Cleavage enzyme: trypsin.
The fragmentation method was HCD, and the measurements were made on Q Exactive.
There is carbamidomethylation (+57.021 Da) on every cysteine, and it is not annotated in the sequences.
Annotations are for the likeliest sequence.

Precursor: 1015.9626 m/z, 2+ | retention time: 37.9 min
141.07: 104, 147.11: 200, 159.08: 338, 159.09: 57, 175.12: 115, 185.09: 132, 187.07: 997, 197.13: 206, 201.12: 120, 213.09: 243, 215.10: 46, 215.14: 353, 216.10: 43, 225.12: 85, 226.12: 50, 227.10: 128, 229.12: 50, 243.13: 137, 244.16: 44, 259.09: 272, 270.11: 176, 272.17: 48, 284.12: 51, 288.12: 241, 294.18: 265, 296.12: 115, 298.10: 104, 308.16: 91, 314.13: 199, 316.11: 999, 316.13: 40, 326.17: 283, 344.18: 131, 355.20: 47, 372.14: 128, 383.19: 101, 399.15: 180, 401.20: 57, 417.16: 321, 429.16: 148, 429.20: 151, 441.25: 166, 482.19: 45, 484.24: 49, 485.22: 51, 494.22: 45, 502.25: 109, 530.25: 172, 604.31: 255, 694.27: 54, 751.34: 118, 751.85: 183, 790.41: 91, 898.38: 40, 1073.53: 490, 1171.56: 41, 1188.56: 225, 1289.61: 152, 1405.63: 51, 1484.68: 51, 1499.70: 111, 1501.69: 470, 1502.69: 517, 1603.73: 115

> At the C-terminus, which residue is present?
Lysine (K).

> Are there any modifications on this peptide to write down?
Yes. Modification list: deamidation on N9.

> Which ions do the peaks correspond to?
147.11 y1 +K | 294.18 y2 +F | 441.25 y3 +F | 604.31 y4 +Y | 790.41 y6 +SV | 1073.53 y9 +GPE | 1188.56 y10 +N[Deamidated] | 1289.61 y11 +T | 1501.69 y13 +PD | 751.34 y13++ | 187.07 b2 +GE | 316.11 b3 +E | 429.20 b4 +I | 530.25 b5 +T | 298.10 b3-H2O | 159.08 a2 | 288.12 a3 | 401.20 a4 | 502.25 a5 | 185.09 internal PD-CO | 197.13 internal IT-H2O | 213.09 internal PD | 215.14 internal IT | 225.12 internal EI-H2O | 227.10 internal PE | 243.13 internal EI | 259.09 internal EE | 270.11 internal N[Deamidated]GP | 284.12 internal GPE | 296.12 internal TPD-H2O | 314.13 internal TPD | 326.17 internal EIT-H2O | 344.18 internal EIT | 399.15 internal N[Deamidated]GPE | 429.16 internal PDTN[Deamidated] | 751.85 y13++ isotope | 1502.69 y13 isotope

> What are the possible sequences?
- GEEITPDTN[Deamidated]GPESVYFFK (confidence 0.99)

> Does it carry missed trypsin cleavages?
There are none.

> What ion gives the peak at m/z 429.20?
What appears at m/z 429.20 is b4, namely the first 4 residues (GEEI), charge 1+.

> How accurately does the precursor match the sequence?
The m/z calculates to 1015.9651, so the error is -2.5 ppm.

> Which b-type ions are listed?
b2, b3, b4 and b5.